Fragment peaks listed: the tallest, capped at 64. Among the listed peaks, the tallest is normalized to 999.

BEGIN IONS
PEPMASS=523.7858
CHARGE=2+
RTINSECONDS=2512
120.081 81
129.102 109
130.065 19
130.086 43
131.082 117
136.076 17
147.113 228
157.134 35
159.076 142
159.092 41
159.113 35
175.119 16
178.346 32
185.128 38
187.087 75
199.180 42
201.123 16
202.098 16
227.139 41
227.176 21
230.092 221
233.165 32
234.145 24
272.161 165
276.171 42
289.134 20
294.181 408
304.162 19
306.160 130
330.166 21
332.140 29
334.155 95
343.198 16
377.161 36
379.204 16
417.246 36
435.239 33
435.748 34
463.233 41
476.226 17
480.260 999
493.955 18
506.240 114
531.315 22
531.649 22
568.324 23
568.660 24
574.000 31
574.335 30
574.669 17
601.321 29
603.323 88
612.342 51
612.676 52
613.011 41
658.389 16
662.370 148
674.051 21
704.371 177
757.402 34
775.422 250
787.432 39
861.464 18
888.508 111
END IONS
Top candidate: SALATWLRE (almost certain)
Modified residues: none
Chemical formula: C47H75N13O14
Monoisotopic mass: 1045.5556 Da
Intensity explained: 19%
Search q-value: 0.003
Peptide ends: one end was not made by the enzyme
Residues the ladder does not order: S1-A2, R8-E9
Assignments: 131.082 [a2] | 157.134 [internal AL-CO] | 159.076 [b2] | 159.092 [imm. W] | 185.128 [internal AL] | 272.161 [b3] | 304.162 [y2] | 343.198 [b4] | 379.204 [y6-H2O 2+] | 417.246 [y3] | 435.748 [y7-H2O 2+] | 603.323 [y4] | 704.371 [y5] | 757.402 [y6-H2O]

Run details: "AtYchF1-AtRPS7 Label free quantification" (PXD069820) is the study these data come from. Organism(s): Arabidopsis thaliana. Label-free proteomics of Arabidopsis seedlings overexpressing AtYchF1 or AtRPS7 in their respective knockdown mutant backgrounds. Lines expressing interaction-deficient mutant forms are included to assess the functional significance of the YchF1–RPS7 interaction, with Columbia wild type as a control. Experimental condition: material: whole seedlings; time: 11 days old. Digestion was done with trypsin. Instrument and fragmentation method: Orbitrap Fusion Lumos, HCD.